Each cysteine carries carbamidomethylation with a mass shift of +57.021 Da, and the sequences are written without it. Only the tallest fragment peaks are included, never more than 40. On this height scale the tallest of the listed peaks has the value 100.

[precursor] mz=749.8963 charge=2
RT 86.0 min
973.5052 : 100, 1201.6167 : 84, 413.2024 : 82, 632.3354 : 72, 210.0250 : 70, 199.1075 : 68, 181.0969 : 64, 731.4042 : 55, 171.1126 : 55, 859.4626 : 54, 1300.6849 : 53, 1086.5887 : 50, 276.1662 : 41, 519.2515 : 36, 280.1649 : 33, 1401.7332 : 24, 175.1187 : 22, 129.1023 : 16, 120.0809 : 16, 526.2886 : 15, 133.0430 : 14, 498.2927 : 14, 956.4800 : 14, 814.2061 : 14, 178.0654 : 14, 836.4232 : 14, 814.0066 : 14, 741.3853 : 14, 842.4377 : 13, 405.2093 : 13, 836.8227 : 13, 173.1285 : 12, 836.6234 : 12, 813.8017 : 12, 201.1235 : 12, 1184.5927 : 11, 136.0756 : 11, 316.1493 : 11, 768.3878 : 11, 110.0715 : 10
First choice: PTVDLNQVLNETR [99%]
Modifications: none
Elemental formula: C63H107N19O23
Precursor error: -0.4 ppm
Explained intensity: 82%
Cleavages seen: 12 of 12
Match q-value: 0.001
Order taken from the database: none
Ions assigned:
* 171.11 = a2
* 173.13 = internal TV-CO
* 175.12 = y1
* 181.10 = b2-H2O
* 199.11 = b2
* 201.12 = internal TV
* 276.17 = y2
* 280.16 = b3-H2O
* 316.15 = internal TVD
* 405.21 = y3
* 413.20 = b4
* 498.29 = a5
* 519.25 = y4
* 526.29 = b5
* 632.34 = y5
* 731.40 = y6
* 741.39 = prec-NH3++
* 768.39 = b7
* 842.44 = y7-NH3
* 859.46 = y7
* 956.48 = y8-NH3
* 973.51 = y8
* 1086.59 = y9
* 1184.59 = y10-NH3
* 1201.62 = y10
* 1300.68 = y11
* 1401.73 = y12

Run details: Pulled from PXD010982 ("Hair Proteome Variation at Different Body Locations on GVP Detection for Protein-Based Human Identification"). The sample comes from Homo sapiens. Sample details: material: hair. Proteins were proteolysed with trypsin. Fragmentation by HCD; spectra measured on Q Exactive.